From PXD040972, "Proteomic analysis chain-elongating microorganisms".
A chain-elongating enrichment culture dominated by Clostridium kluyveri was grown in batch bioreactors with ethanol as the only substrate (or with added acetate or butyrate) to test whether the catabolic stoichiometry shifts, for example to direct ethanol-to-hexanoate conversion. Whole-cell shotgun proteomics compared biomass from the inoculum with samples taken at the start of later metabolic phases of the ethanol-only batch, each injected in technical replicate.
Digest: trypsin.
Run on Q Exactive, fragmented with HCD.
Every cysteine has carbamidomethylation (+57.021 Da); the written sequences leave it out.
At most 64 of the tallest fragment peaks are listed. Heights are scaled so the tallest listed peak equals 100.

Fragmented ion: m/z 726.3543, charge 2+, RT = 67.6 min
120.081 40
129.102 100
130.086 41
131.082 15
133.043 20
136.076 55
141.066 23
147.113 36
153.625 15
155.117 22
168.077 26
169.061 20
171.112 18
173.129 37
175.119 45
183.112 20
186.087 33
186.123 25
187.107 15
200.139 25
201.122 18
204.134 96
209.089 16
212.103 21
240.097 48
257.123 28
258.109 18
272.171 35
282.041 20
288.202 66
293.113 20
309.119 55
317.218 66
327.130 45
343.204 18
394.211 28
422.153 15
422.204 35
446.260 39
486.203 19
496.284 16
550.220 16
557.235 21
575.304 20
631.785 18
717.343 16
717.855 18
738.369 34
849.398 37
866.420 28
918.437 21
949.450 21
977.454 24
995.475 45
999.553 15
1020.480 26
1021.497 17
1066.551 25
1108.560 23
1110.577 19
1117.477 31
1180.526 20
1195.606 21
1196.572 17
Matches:
* QGASLEQYEELGK (99%)
Modified residues: none; Chemical formula: C62H98N16O24; Calculated mass: 1450.6940 Da; Mass error: +0.0 ppm; Observed mass: 1450.694 Da
Peaks accounted for:
- 129.102: y1-H2O+
- 130.086: y1-NH3+
- 136.076: immonium Y
- 147.113: y1+
- 168.077: b2-H2O+
- 169.061: b2-NH3+
- 171.112: internal-LG
- 173.129: internal-SL-CO
- 183.112: internal-SL-H2O
- 186.087: b2+
- 186.123: y2-H2O+
- 187.107: y2-NH3+
- 201.122: internal-SL
- 204.134: y2+
- 240.097: b3-NH3+
- 257.123: b3+
- 258.109: internal-EQ
- 293.113: internal-YE
- 317.218: y3+
- 327.130: b4-NH3+
- 422.153: internal-YEE
- 446.260: y4+
- 575.304: y5+
- 717.343: prec-H2O++
- 738.369: y6+
- 849.398: y7-NH3+
- 866.420: y7+
- 977.454: y8-H2O+
- 995.475: y8+
- 1108.560: y9+
- 1117.477: b10-H2O+